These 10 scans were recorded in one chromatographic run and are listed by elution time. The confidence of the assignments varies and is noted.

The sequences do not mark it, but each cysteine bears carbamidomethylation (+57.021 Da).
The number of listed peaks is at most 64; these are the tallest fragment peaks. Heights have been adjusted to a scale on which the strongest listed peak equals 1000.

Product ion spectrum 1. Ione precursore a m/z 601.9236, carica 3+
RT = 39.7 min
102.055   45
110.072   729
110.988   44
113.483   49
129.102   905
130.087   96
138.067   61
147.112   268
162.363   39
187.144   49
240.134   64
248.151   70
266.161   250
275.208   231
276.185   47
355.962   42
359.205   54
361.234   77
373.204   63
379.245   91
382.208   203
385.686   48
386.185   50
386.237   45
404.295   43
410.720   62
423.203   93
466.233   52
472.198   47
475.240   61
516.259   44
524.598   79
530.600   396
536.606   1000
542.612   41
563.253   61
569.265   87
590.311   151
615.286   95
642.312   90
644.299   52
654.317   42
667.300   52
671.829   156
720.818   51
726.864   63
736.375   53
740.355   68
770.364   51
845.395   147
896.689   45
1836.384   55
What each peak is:
129.102  y1-H2O
110.072  imm. H
147.112  y1
266.161  b2
275.208  y2
382.208  b7-H3PO4++
590.311  y5
845.395  y8-H3PO4
130.087  y1-NH3
423.203  y8-H3PO4++
379.245  b3
569.265  precursor-H3PO4+++
361.234  b3-H2O
248.151  b2-H2O
410.720  b8-H3PO4++
475.240  b9-H3PO4++
720.818  y13-H3PO4++
472.198  y8++
102.055  imm. E
386.237  y3-H2O
516.259  y4-NH3
Leading candidate: HKLTVS[Phospho]DGES[Phospho]GEEKK, possible; else HKLT[Phospho]VSDGES[Phospho]GEEKK, possible
The fragments leave the site open.
Precursor neutral mass: 1802.749 Da

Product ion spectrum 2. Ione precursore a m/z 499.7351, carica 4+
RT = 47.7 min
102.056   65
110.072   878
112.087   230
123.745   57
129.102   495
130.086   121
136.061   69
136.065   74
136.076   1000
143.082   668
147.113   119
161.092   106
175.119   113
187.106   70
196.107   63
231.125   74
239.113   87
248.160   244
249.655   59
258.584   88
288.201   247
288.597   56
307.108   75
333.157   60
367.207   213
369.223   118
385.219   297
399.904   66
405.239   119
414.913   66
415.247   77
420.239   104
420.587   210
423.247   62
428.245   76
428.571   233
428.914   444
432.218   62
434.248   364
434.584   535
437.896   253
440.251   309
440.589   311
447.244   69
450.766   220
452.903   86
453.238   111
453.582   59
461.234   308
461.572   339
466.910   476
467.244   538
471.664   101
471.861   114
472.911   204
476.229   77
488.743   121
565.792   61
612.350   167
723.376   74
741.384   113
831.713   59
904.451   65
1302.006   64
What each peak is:
136.076  imm. Y
110.072  imm. H
129.102  y1-H2O
385.219  y3
248.160  y2
367.207  y3-H2O
612.350  y5
130.086  y1-NH3
147.113  y1
741.384  y6
723.376  y6-H2O
904.451  y7
102.056  imm. E
249.655  y4++
Leading candidate: TS[Phospho]SKHKEDVYENLHTK, possible; else TSS[Phospho]KHKEDVYENLHTK, unlikely; else T[Phospho]SSKHKEDVYENLHTK, unlikely
The fragments leave the site open.
Precursor neutral mass: 1994.911 Da

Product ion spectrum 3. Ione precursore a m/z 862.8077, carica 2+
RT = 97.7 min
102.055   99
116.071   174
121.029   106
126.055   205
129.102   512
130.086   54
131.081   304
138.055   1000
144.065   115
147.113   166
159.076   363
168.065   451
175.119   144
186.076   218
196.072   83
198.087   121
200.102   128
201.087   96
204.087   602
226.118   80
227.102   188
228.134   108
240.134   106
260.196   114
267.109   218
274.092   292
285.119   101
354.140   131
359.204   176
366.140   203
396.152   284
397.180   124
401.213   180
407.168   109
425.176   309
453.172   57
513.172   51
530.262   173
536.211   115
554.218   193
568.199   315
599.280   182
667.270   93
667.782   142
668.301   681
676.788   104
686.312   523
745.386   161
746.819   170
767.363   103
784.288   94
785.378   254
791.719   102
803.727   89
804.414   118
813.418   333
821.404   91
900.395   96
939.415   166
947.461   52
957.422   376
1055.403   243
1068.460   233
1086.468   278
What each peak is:
686.312  y6-H3PO4
957.422  y9-H3PO4
159.076  b2
131.081  a2
1086.468  y10-H3PO4
785.378  y7-H3PO4
1055.403  y9
227.102  y2-H2O
599.280  y5-H3PO4
401.213  y3
116.071  y1
530.262  y4
102.055  imm. E
900.395  y8-H3PO4
784.288  y6
Leading candidate: SAS[Phospho]SGAEGDVSS[Phospho]EREP, possible; else SASS[Phospho]GAEGDVSS[Phospho]EREP, possible
The fragments leave the site open.
Precursor neutral mass: 1723.601 Da

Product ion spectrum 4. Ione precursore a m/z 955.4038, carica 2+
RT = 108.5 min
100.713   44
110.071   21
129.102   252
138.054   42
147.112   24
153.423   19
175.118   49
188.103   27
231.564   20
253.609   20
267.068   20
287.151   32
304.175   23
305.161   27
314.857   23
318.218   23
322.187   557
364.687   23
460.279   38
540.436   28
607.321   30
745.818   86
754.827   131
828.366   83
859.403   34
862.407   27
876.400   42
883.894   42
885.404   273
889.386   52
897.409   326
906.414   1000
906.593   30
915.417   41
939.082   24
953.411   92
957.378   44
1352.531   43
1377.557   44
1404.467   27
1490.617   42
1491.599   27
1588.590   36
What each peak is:
906.414  precursor-H3PO4++
322.187  y2
754.827  y13-H3PO4++
953.411  y8
745.818  b13-H3PO4++
175.118  y1
957.378  b7
1352.531  y12-H3PO4
1490.617  b13-H3PO4
460.279  b3
1588.590  b13
859.403  b7-H3PO4
287.151  b2-NH3
607.321  y5
305.161  y2-NH3
304.175  b2
Leading candidate: FRRS[Phospho]QSDCGELGDFR, possible; else FRRSQS[Phospho]DCGELGDFR, possible
The fragments leave the site open.
Precursor neutral mass: 1908.793 Da

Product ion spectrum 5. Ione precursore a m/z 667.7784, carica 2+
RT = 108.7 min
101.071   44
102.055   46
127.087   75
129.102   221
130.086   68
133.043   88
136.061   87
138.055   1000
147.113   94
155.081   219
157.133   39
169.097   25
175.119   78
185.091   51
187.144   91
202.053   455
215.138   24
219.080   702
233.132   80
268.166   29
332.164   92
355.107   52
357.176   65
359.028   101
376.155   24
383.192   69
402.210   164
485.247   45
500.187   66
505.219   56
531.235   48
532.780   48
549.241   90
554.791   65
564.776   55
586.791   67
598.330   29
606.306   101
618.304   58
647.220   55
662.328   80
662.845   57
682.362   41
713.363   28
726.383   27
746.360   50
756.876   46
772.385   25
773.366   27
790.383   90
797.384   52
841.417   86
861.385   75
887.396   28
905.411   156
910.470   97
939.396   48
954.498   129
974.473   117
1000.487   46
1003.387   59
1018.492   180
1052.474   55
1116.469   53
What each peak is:
219.080  b2
155.081  b2-CH4SO
1018.492  y9-H3PO4
402.210  y4-H3PO4
905.411  y8-H3PO4
332.164  b3
790.383  y7-H3PO4
549.241  y5-H3PO4
662.328  y6-H3PO4
175.119  y1
383.192  b4-CH4SO
500.187  y4
357.176  internal-LDQ
1003.387  y8
1052.474  y9-CH4SO
647.220  y5
1116.469  y9
939.396  y8-CH4SO
101.071  imm. Q
268.166  b3-CH4SO
376.155  internal-M[Oxidation]LD
Leading candidate: AM[Oxidation]LDQLM[Oxidation]GTS[Phospho]R, likely; else AM[Oxidation]LDQLM[Oxidation]GT[Phospho]SR, unlikely
The fragments leave the site open.
Precursor neutral mass: 1333.542 Da

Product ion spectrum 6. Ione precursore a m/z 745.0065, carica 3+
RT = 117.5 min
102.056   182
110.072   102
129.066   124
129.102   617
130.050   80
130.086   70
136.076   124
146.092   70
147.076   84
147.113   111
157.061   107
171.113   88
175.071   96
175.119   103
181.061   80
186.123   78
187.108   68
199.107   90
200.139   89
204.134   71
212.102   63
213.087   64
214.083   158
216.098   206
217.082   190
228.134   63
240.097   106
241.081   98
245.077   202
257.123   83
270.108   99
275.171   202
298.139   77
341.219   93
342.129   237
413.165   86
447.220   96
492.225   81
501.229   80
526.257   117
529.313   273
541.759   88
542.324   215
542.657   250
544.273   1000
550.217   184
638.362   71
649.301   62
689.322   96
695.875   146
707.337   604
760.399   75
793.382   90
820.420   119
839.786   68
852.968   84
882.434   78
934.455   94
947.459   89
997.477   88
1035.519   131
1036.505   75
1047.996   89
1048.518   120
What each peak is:
544.273  y6
129.102  y1-H2O
707.337  y7
216.098  internal-TN
275.171  y3
245.077  b2
217.082  a2
550.217  b10++
102.056  imm. E
1035.519  y10
136.076  imm. Y
129.066  internal-AG
820.420  y8
526.257  y6-H2O
147.113  y1
270.108  internal-PGD
447.220  y5
689.322  y7-H2O
934.455  y9
200.139  internal-NI-CO
413.165  b4-NH3
501.229  b10-H3PO4++
186.123  y2-H2O
204.134  y2
130.086  y1-NH3
187.108  y2-NH3
228.134  internal-NI
Leading candidate: DEGKKTS[Phospho]ASDVTNIYPGDAGK, possible; else DEGKKTSAS[Phospho]DVTNIYPGDAGK, unlikely; else DEGKKT[Phospho]SASDVTNIYPGDAGK, unlikely
The fragments leave the site open.
Precursor neutral mass: 2231.998 Da

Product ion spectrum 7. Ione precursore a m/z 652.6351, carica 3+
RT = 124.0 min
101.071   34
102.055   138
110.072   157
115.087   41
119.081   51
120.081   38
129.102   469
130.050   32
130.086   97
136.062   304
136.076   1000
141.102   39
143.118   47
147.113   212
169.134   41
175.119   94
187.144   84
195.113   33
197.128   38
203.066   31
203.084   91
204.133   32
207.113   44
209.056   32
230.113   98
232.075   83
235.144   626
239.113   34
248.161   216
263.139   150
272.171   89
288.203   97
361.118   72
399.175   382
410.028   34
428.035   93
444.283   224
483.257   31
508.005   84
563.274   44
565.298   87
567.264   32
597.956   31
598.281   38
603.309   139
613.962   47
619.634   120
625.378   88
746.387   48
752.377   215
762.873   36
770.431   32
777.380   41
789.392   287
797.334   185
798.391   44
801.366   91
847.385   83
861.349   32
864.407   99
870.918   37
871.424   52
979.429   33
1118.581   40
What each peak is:
136.076  imm. Y
235.144  a2
129.102  y1-H2O
444.283  y4
248.161  y2
147.113  y1
110.072  imm. H
263.139  b2
102.055  imm. E
130.086  y1-NH3
847.385  y15++
361.118  internal-ACE
798.391  y15-H3PO4++
762.873  y14-H3PO4++
101.071  imm. Q
770.431  y8-H3PO4
567.264  y10++
Leading candidate: VYACEVTHQGLSS[Phospho]PVTK, likely; else VYACEVTHQGLS[Phospho]SPVTK, unlikely
The fragments leave the site open.
Precursor neutral mass: 1954.883 Da

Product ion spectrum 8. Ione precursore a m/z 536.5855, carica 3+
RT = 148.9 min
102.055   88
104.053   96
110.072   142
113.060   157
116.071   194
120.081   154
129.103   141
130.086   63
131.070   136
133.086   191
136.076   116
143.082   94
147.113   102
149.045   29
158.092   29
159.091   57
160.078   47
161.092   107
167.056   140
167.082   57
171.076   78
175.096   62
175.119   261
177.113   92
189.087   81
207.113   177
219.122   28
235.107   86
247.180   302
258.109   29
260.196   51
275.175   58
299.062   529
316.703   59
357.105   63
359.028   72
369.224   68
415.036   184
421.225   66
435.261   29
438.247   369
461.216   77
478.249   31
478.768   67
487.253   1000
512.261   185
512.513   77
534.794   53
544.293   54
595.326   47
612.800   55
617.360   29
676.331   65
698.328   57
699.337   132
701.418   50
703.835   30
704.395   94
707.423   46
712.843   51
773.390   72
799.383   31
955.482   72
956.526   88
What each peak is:
175.119  y1
110.072  imm. H
704.395  y6
102.055  imm. E
955.482  y9
421.225  y7++
534.794  y10++
478.249  y9++
617.360  y5
158.092  y1-NH3
Leading candidate: LS[Phospho]GSDLGGHSSLLER, possible; else LSGS[Phospho]DLGGHSSLLER, unlikely
The fragments leave the site open.
Precursor neutral mass: 1606.735 Da

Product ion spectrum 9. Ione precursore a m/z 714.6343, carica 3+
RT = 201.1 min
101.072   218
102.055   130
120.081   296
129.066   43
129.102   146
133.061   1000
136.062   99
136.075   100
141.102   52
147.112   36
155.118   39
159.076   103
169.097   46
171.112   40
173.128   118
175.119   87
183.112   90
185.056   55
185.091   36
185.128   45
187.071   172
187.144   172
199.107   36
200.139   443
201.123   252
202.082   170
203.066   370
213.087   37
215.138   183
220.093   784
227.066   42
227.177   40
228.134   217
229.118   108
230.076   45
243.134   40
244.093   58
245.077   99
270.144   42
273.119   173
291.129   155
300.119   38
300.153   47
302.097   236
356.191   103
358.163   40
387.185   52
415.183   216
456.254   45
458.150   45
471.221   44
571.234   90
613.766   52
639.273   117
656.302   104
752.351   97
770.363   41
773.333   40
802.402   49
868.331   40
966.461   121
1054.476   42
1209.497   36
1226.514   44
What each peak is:
133.061  y1
220.093  y2
200.139  a2
203.066  y2-NH3
201.123  internal-DL-CO
302.097  internal-GED
101.072  imm. Q
228.134  b2
415.183  internal-DLGE
273.119  y3-H2O
187.071  internal-GE
202.082  y2-H2O
291.129  y3
102.055  imm. E
639.273  b6-NH3
229.118  internal-DL
656.302  b6
356.191  b3
159.076  internal-TG
245.077  internal-ED
752.351  b7-NH3
244.093  internal-QD
387.185  y4-NH3
300.153  internal-LGE
185.128  internal-IA
1226.514  b12-H3PO4
471.221  b4
227.066  internal-ED-H2O
1054.476  b10-H3PO4
358.163  internal-EDI
171.112  internal-LG
1209.497  b11
Leading candidate: NLQDGQIS[Phospho]DTGDLGEDIASN, likely; else NLQDGQISDT[Phospho]GDLGEDIASN, unlikely
The fragments leave the site open.
Precursor neutral mass: 2140.881 Da

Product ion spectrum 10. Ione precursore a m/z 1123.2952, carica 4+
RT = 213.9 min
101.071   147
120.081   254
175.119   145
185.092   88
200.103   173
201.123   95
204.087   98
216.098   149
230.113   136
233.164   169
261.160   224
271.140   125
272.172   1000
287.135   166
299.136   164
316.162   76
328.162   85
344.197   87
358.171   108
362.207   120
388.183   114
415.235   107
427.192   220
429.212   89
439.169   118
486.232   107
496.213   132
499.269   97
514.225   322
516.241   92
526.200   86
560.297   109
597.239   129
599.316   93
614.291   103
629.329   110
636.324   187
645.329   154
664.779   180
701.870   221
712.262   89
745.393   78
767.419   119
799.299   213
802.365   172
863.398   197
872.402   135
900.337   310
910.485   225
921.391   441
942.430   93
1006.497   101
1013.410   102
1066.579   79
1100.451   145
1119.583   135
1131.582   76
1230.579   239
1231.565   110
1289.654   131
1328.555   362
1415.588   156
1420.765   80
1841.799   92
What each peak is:
120.081  imm. F
261.160  b2
233.164  a2
101.071  imm. Q
175.119  y1
1119.583  b11
1289.654  b13-H2O
362.207  b3
415.235  b4-H2O
1006.497  b10
942.430  y7-H2O
344.197  b3-H2O
1420.765  b14
745.393  b8
Leading candidate: FLTAGPSAFNITSLISQAAQLS[Phospho]TQDIPLHEGIQM[Oxidation]ERDTHR, unlikely; else FLTAGPSAFNITSLISQAAQLSTQDIPLHEGIQM[Oxidation]ERDT[Phospho]HR, unlikely; else FLTAGPSAFNITSLISQAAQLST[Phospho]QDIPLHEGIQM[Oxidation]ERDTHR, unlikely; else FLTAGPSAFNITSLIS[Phospho]QAAQLSTQDIPLHEGIQM[Oxidation]ERDTHR, unlikely
The fragments leave the site open.
Precursor neutral mass: 4489.152 Da

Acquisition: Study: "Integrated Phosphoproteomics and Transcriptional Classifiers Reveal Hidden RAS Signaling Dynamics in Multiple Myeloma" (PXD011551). The biological material was derived from Homo sapiens. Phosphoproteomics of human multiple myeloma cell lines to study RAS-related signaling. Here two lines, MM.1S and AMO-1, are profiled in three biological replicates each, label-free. Sample conditions: health: multiple myeloma; strain: AMO-1; extract: phosphopeptide enrichment (Fe3+-IMAC). Cleavage enzyme: trypsin. Recorded with HCD fragmentation (instrument: Q Exactive Plus).